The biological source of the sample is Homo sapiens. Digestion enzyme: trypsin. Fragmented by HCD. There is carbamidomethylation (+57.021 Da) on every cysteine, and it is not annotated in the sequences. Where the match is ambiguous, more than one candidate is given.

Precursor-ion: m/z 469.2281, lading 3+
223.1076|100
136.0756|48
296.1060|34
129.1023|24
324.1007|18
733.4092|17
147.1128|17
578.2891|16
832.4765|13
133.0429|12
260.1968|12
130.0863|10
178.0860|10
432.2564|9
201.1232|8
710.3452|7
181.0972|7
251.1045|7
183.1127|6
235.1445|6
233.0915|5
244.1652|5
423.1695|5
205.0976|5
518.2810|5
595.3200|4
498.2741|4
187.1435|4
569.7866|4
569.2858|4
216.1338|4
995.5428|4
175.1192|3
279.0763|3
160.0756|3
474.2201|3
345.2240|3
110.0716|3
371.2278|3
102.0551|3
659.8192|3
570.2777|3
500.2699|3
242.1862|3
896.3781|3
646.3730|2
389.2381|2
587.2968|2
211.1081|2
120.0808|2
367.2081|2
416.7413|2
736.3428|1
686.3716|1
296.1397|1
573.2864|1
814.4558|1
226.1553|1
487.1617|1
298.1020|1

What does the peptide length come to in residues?
It contains 11 residues.

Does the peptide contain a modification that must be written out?
No modification to report.

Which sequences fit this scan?
SYCYVSKEELK
Est. probability: 99%
Other contenders: n/a

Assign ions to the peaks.
147.1128,y1
260.1968,y2
389.2381,y3
518.2810,y4
646.3730,y5
733.4092,y6
367.2081,y6++
832.4765,y7
416.7413,y7++
995.5428,y8
498.2741,y8++
578.2891,y9++
659.8192,y10++
251.1045,b2
129.1023,y1-H2O
130.0863,y1-NH3
242.1862,y2-H2O
371.2278,y3-H2O
500.2699,y4-H2O
569.2858,y9-H2O++
233.0915,b2-H2O
223.1076,a2
216.1338,SK internal
296.1060,YC-CO internal
324.1007,YC internal
423.1695,CYV internal
474.2201,SKEE internal
487.1617,YCY internal
102.0551,immonium E
133.0429,immonium C(cam)
136.0756,immonium Y
569.7866,y9-H2O++ iso1